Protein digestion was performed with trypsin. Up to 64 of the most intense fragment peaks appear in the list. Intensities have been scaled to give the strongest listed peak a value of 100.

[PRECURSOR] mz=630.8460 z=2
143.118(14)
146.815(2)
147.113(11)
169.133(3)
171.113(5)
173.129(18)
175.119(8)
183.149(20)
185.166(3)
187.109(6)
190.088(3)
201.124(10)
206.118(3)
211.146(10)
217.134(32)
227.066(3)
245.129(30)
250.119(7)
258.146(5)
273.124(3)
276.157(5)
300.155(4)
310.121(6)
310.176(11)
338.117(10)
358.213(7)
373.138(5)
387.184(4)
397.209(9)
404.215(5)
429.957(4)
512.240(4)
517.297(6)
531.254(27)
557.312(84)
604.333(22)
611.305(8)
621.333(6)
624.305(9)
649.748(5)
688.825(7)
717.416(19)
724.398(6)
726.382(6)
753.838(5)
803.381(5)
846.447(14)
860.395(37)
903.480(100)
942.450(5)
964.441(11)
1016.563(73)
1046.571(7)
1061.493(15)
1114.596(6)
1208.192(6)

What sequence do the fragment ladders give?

The precursor sits at m/z 630.8460 with charge 2+, so the neutral mass is 1259.677 Da.

The y series is read from the C-terminus and starts from water plus a proton (19.018):
y1 147.113: +128.095 = K
y2 276.157: +129.044 = E
y3 404.215: +128.058 = Q
y4 517.297: +113.082 = L/I
y5 604.333: +87.036 = S
y6 717.416: +113.083 = L/I
y ion 903.480: +186.064 = possibly W, or A + D, or E + G (order not shown)
y ion 1016.563: +113.083 = L/I
From: last y ion; to: whole peptide (MH+); difference: 244.12 = possibly F + P, or L/I + M (order not shown)

b ladder from the N-terminus, baseline proton = 1.007:
b2 245.129: +244.122 = possibly F + P, or L/I + M (order not shown)
b3 358.213: +113.084 = L/I

These singly charged ions give only part of the sequence: <gap 244.122>L<gap 186.064>LSLQEK. Read L as L or I.

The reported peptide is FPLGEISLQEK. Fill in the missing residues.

FP weighs 244.121, for the gap of 244.122.
GE weighs 186.064, for the gap of 186.064.
Calculated mass 1259.676 Da; observed 1259.677 Da.

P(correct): 0.99
Identified fragments:
y1 147.113
y2 276.157
y3 404.215
y4 517.297
y5 604.333
y6 717.416
y8 903.480
y9 1016.563
y10++ 557.312
b2 245.129
b3 358.213
y2-H2O 258.146
y3-NH3 387.184
b7-H2O 726.382
a2 217.134
internal-LG-CO 143.118
internal-LG 171.113
internal-IS-CO 173.129
internal-PL-CO 183.149
internal-IS 201.124
internal-PL 211.146
internal-LGE 300.155
internal-PLGE 397.209